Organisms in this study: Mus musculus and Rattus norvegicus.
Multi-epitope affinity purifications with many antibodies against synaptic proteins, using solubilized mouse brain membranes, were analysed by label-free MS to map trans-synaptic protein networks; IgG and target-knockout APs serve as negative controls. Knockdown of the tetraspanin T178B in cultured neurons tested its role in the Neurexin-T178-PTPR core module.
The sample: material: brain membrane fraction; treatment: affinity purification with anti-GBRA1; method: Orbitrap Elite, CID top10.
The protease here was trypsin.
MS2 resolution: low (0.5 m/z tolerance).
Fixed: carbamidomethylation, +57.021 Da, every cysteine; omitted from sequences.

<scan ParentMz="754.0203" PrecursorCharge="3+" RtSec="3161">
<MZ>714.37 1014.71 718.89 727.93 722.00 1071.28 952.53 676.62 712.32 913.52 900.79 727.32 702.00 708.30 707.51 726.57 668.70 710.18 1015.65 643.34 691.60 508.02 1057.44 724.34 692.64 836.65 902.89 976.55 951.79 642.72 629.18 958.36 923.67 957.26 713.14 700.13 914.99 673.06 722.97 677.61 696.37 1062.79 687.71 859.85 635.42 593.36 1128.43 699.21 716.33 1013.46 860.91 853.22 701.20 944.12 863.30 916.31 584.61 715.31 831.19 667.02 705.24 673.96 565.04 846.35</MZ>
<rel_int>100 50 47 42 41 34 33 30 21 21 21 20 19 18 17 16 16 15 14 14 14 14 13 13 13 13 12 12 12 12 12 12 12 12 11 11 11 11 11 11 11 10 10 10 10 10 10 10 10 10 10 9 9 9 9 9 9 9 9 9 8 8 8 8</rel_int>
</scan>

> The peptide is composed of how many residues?
It has 21 residues.

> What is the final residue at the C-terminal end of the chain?
That is threonine (T).

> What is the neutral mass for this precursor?
First m/z − 1.00728, then × 3: 2259.039 Da.

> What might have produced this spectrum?
LEGGKGDQDDLGVNCLQNNLT (near certain)

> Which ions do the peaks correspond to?
976.55: y8
952.53: y17^2
565.04: b11^2
593.36: b12^2
700.13: b14^2
836.65: b16^2
1014.71: b19^2
1071.28: b20^2

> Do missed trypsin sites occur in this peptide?
n = 1; after K5.

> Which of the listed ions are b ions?
b11, b12, b14, b16, b19 and b20.

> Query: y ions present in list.
y8 and y17.

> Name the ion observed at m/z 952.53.
The ion observed at m/z 952.53 is y17^2. It represents the last 17 residues (KGDQDDLGVNCLQNNLT), charge 2+.